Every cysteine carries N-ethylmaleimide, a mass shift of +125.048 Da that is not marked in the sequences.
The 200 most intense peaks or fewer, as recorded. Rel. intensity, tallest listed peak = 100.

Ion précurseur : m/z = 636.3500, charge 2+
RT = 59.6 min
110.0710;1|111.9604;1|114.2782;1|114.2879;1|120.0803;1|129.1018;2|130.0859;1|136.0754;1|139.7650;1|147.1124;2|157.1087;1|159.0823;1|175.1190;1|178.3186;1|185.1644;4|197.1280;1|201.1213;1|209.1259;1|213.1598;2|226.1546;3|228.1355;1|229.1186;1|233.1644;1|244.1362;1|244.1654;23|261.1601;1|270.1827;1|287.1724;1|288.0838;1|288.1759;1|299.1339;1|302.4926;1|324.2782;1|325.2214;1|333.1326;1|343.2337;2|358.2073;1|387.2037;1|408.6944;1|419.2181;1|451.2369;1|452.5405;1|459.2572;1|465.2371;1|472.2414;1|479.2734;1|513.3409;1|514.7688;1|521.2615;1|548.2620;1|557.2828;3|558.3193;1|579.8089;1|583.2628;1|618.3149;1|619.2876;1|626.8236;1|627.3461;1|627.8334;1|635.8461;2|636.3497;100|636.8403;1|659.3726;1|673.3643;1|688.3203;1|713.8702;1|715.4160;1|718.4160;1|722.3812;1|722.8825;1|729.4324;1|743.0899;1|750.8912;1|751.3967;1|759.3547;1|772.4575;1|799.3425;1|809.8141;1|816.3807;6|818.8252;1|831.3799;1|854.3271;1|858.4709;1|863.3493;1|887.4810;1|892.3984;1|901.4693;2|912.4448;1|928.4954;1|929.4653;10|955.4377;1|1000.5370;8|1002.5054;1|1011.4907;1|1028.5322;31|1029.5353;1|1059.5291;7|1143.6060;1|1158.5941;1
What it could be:
1) RVWDMAGIVPK: 0.99
PTMs: none; Molecular formula: C58H94N16O14S; Mass error: -0.1 ppm; Backbone bonds with an ion: 7 of 10; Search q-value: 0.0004; Order taken from the database: R1-D4
Fragment assignments:
* 147.1124 = y1
* 244.1654 = y2
* 343.2337 = y3
* 513.3409 = y5
* 715.4160 = y7
* 358.2073 = y7^2
* 557.2828 = b4
* 688.3203 = b5
* 759.3547 = b6
* 816.3807 = b7
* 408.6944 = b7^2
* 929.4653 = b8
* 465.2371 = b8^2
* 1028.5322 = b9
* 514.7688 = b9^2
* 129.1018 = y1-18
* 130.0859 = y1-17
* 226.1546 = y2-18
* 325.2214 = y3-18
* 912.4448 = b8-17
* 901.4693 = a8
* 1000.5370 = a9
* 627.3461 = p-18^2
* 627.8334 = p-17^2
* 636.3497 = p^2
* 185.1644 = internal IV-28
* 197.1280 = internal VP
* 213.1598 = internal IV
* 270.1827 = internal GIV
* 1029.5353 = b9 iso1

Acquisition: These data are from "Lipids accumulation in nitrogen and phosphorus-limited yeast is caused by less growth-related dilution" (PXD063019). The study covers Yarrowia lipolytica and Rhodotorula toruloides. Recorded for this sample: strain: IFO0880; material: cells; method: label-free data-dependent acquisition, Orbitrap Fusion Lumos. enzyme=trypsin. How were the ions fragmented? By HCD.